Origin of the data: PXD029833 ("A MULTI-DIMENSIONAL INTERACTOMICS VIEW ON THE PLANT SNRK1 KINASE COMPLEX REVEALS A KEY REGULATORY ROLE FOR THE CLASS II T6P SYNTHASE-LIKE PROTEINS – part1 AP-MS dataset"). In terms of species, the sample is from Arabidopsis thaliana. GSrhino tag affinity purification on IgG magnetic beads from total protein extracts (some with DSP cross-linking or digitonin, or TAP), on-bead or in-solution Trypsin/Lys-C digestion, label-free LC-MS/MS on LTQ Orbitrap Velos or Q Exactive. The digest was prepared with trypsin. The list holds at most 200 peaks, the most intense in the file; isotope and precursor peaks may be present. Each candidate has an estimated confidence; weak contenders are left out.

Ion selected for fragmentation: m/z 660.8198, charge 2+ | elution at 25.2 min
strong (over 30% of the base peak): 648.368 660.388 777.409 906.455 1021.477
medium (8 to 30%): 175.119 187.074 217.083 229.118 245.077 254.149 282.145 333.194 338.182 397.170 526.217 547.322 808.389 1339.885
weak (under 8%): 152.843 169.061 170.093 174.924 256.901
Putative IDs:
- EGIDEETSTALR - confident, 99%
PTMs: none
Elemental formula: C53H89N15O24
Theoretical neutral mass: 1319.6205 Da
Precursor mass error: +3.4 ppm
Backbone bonds with an ion: 7 of 11
Precursor neutral mass: 1319.625 Da
Order not shown by the fragments: E1-G2, S8-L11
Peak labels: 169.06 b2-H2O, 175.12 y1, 187.07 b2, 217.08 internal-DE-CO, 229.12 internal-ID, 245.08 internal-DE, 282.15 b3-H2O, 397.17 b4-H2O, 526.22 b5-H2O, 547.32 y5, 648.37 y6, 777.41 y7, 906.46 y8, 1021.48 y9